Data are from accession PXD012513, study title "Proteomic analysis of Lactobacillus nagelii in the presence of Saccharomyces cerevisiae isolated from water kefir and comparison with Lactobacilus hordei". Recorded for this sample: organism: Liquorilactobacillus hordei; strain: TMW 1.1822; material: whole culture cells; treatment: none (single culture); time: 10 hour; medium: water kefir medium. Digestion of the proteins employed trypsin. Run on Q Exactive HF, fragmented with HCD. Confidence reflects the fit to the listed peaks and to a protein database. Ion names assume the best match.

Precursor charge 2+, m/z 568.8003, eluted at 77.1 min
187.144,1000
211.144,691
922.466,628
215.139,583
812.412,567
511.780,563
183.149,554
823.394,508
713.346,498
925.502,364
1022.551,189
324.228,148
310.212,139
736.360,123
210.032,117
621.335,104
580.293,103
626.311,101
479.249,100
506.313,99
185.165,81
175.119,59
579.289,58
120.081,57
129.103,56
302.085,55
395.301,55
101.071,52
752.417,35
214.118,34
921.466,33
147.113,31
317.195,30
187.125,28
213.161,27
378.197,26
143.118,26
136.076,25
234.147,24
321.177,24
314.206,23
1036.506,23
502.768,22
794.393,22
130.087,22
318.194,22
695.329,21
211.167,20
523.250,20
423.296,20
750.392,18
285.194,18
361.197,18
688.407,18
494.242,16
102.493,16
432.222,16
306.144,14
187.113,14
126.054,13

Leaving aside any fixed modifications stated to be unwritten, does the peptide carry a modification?
No modifications to list.

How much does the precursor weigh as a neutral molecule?
The calculation (m/z − 1.00728) × 2 returns 1135.586 Da.

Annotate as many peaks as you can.
175.119: y1
506.313: y4
621.335: y5
736.360: y6
823.394: y7
922.466: y8
215.139: b2
314.206: b3
187.144: a2
120.081: immonium F

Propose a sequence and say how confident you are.
TLVSDDAFLR
Posterior probability: 0.99

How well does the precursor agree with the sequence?
Since the calculated m/z is 568.8009, the error works out to -1.1 ppm.

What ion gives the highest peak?
m/z 187.144 represents a2, namely the first 2 residues (TL), charge 1+, minus CO.

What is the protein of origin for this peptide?
DJ-1/PfpI domain-containing protein (BSQ49_04060, A0A3S6QT29, Liquorilactobacillus hordei), residues 74 to 83.

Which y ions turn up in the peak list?
y1, y4, y5, y6, y7 and y8.